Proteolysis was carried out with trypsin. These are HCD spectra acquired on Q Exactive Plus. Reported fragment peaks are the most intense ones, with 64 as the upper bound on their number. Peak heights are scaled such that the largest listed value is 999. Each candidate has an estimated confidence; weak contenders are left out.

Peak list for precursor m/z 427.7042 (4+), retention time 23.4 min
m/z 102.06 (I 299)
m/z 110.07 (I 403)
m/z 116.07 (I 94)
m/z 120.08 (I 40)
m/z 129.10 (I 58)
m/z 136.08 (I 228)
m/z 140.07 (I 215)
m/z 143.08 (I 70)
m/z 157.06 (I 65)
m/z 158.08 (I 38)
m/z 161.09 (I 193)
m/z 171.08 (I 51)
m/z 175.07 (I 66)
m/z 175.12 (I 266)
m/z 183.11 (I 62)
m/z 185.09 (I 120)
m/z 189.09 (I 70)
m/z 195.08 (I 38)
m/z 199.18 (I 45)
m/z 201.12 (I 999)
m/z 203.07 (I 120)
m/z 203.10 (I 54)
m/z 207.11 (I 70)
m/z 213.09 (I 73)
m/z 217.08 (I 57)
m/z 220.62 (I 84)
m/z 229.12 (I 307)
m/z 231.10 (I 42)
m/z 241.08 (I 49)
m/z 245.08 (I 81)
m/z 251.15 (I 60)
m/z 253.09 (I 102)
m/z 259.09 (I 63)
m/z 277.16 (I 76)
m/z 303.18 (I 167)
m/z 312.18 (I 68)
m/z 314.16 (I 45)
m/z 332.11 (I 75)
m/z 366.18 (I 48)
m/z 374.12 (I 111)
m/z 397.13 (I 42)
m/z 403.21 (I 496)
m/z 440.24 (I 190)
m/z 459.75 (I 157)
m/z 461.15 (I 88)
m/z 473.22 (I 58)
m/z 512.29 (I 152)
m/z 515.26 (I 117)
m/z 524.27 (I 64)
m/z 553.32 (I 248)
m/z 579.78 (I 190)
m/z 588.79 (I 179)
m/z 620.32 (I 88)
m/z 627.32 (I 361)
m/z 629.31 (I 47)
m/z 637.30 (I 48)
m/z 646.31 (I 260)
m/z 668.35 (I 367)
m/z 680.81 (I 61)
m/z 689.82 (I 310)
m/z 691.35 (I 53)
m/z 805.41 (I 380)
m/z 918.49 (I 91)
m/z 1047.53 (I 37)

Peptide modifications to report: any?
No reportable modification.

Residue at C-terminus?
It is arginine (R).

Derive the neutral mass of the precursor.
1706.788 Da, i.e. (m/z − 1.00728) × 4.

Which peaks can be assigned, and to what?
ion	m/z
y(1)	175.12
y(2)	303.18
y(3)	440.24
y(3)²⁺	220.62
y(4)	553.32
y(4)²⁺	277.16
y(5)	668.35
y(6)	805.41
y(6)²⁺	403.21
y(7)	918.49
y(7)²⁺	459.75
y(8)	1047.53
y(8)²⁺	524.27
y(9)²⁺	588.79
y(10)²⁺	646.31
y(11)²⁺	689.82
b(2)	229.12
y(8)-H2O²⁺	515.26
y(9)-H2O²⁺	579.78
y(10)-H2O²⁺	637.30
y(11)-H2O²⁺	680.81
a(2)	201.12
internal TS-CO	161.09
internal TS-H2O	171.08
internal SD-CO	175.07
internal TS	189.09
internal SD	203.07
internal ET-CO	203.10
internal ET-H2O	213.09
internal DE-CO	217.08
internal ET	231.10
internal EE-H2O	241.08
internal DE	245.08
internal IH	251.15
internal HD	253.09
internal EE	259.09
internal SDE	332.11
internal IHD	366.18
internal DEE	374.12
internal SDEE	461.15
imm E	102.06
imm H	110.07

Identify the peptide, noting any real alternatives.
{"VETSDEEIHDLHQR": "firm, 99%"}

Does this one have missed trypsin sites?
The peptide contains none.

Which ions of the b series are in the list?
b2.